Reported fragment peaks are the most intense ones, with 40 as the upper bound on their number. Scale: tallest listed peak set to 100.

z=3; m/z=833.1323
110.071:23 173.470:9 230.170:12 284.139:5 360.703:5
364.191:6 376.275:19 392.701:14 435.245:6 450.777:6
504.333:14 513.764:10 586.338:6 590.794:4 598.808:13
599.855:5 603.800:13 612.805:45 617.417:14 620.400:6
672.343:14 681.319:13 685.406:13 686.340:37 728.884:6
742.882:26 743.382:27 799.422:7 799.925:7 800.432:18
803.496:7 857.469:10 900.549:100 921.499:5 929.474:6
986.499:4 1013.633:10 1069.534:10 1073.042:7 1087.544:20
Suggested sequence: [+229.1629]-EQVVN[+0.9840]EGTHFLIPWLQK[+229.1629]
Match confidence: 99%
Mods: a TMT 6/10/11-plex tag on the N-terminus, deamidation on N5 and a TMT 6/10/11-plex tag on K17; Chemical formula: C111[13C]8H183N25[15N]2O31; Mass error: -1.3 ppm; Intensity explained: 77%; Bond coverage: 14 of 16; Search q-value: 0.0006; Source protein: Prohibitin (CTHT_0063420, G0SEE1); Species: Chaetomium thermophilum; Precursor neutral mass: 2496.375 Da; Residues whose order the peaks leave open: E1-V3
Peak identities:
110.071:23 [immonium H] 173.470:9 [n/a] 230.170:12 [cleaved tag] 284.139:5 [PW internal] 360.703:5 [n/a]
364.191:6 [n/a] 376.275:19 [y1] 392.701:14 [n/a] 435.245:6 [n/a] 450.777:6 [y5²⁺]
504.333:14 [y2] 513.764:10 [n/a] 586.338:6 [b3] 590.794:4 [n/a] 598.808:13 [n/a]
599.855:5 [n/a] 603.800:13 [b9-H2O²⁺] 612.805:45 [b9²⁺] 617.417:14 [y3] 620.400:6 [n/a]
672.343:14 [n/a] 681.319:13 [n/a] 685.406:13 [b4] 686.340:37 [b10²⁺] 728.884:6 [n/a]
742.882:26 [b11²⁺] 743.382:27 [b11²⁺ iso1] 799.422:7 [b12²⁺] 799.925:7 [b12²⁺ iso1] 800.432:18 [b5]
803.496:7 [y4] 857.469:10 [n/a] 900.549:100 [y5] 921.499:5 [n/a] 929.474:6 [b6]
986.499:4 [b7] 1013.633:10 [y6] 1069.534:10 [b8-H2O] 1073.042:7 [n/a] 1087.544:20 [b8]

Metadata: The sample material stems from Thermochaetoides thermophila. Sample details: strain: CGMCC 3.17990; material: mycelium; medium: CCM medium; time: 3 days growth; temperature: 30, 50 and 55 °C mixed in one TMT set; fraction: 7. Proteins were proteolysed with trypsin. The peptide ions were fragmented by HCD; the mass spectrometer was Q Exactive Plus.